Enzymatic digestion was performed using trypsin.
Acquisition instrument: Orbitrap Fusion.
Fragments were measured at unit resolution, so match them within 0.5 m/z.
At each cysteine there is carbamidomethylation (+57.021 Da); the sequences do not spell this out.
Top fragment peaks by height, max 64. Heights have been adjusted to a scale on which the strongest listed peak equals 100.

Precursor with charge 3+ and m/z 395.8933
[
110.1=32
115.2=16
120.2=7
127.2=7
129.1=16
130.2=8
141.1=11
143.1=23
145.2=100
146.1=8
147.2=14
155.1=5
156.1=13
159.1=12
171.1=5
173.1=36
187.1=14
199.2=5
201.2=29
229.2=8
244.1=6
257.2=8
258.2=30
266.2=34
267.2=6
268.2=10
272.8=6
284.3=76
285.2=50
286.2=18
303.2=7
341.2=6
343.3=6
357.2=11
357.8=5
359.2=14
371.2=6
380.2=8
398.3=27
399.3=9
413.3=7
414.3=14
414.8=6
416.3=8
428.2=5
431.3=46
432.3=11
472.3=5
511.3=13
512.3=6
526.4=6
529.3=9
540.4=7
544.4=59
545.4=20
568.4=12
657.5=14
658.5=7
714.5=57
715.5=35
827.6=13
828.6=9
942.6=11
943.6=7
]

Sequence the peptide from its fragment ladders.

The neutral mass calculated from the precursor m/z 395.8933 and charge 3+ is 1184.658 Da.

Take water plus a proton (19.018) as the start and read the y series from the C-terminus:
y1 147.2: +128.2 = K/Q
y2 284.3: +137.1 = H
y3 431.3: +147.0 = F
y4 544.4: +113.1 = L/I
y5 657.5: +113.1 = L/I
y6 714.5: +57.0 = G
y7 827.6: +113.1 = L/I
y8 942.6: +115.0 = D
Delta mass, final y ion to intact peptide (MH+): 243.1 = a gap that may be D + K/Q, or E + N, or G + W, or R + S (this step gives no order)

b series | from N-terminus | start H+ (1.007):
b2 173.1: +172.1 = a gap that may be A + T, or D + G (this step gives no order)
b3 244.1: +71.0 = A
b4 359.2: +115.1 = D
b5 472.3: +113.1 = L/I
b6 529.3: +57.0 = G

Sequence with mass gaps: [gap 172.1]ADLGLLFH(K/Q). L stands for leucine or isoleucine, which have the same mass.

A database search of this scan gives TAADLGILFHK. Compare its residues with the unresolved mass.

172.1 = TA (calculated 172.085)
The whole peptide comes to 1184.655 Da, against 1184.658 measured.

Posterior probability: 99%
Fragment ions: 110.1 -> Imm-H, 120.2 -> Imm-F, 129.1 -> y1-18, 145.2 -> a2, 147.2 -> y1, 155.1 -> b2-18, 173.1 -> b2, 244.1 -> b3, 266.2 -> y2-18, 272.8 -> y4^2, 284.3 -> y2, 341.2 -> b4-18, 357.8 -> y6^2, 359.2 -> b4, 413.3 -> y3-18, 414.3 -> y7^2 or y3-17, 431.3 -> y3, 432.3 -> y3 iso1, 472.3 -> b5, 511.3 -> b6-18 or b10-18^2, 526.4 -> y4-18, 529.3 -> b6, 544.4 -> y4, 545.4 -> y4 iso1, 657.5 -> y5, 658.5 -> y5 iso1, 714.5 -> y6, 715.5 -> y6 iso1, 827.6 -> y7, 828.6 -> y7 iso1, 942.6 -> y8, 943.6 -> y8 iso1